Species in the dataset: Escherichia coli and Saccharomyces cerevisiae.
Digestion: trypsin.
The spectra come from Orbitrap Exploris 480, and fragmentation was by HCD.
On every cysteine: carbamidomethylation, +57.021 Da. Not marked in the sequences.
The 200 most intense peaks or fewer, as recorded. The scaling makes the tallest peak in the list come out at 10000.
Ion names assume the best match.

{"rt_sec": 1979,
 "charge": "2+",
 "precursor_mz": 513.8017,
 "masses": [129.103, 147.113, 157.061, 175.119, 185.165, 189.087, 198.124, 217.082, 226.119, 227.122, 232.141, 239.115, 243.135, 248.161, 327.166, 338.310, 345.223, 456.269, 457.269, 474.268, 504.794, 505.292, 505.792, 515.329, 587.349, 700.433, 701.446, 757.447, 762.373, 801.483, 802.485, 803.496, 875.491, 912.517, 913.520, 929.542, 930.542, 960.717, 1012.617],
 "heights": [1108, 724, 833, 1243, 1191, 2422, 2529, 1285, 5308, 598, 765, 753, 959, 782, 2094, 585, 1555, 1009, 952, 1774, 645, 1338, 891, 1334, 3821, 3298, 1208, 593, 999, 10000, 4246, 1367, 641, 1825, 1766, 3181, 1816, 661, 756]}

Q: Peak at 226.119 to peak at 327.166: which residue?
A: The gap amounts to 101.047; the matching residue is threonine (T) at residue mass 101.048.

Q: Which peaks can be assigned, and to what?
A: y1 +R 175.12; y2 +G 232.14; y3 +L 345.22; y4 +E 474.27; y5 +L 587.35; y6 +I 700.43; y7 +T 801.48; y8 +Q 929.54; b2 +PQ 226.12; b3 +T 327.17; y8-NH3 912.52; y8-H2O^2 456.27; a2 198.12; p-H2O^2 504.79; p-NH3^2 505.29; internal LE 243.14; internal TILE 457.27; b2 M+1 227.12; p-NH3^2 M+1 505.79; y7 M+1 802.49; y8-NH3 M+1 913.52; y8 M+1 930.54

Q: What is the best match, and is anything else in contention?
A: PQTILELGR 0.99

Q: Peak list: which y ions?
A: y1, y2, y3, y4, y5, y6, y7 and y8.

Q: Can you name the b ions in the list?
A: b2 and b3.

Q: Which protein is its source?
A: Adenosine deaminase (add, Q8X661, Escherichia coli), residues 21 to 29.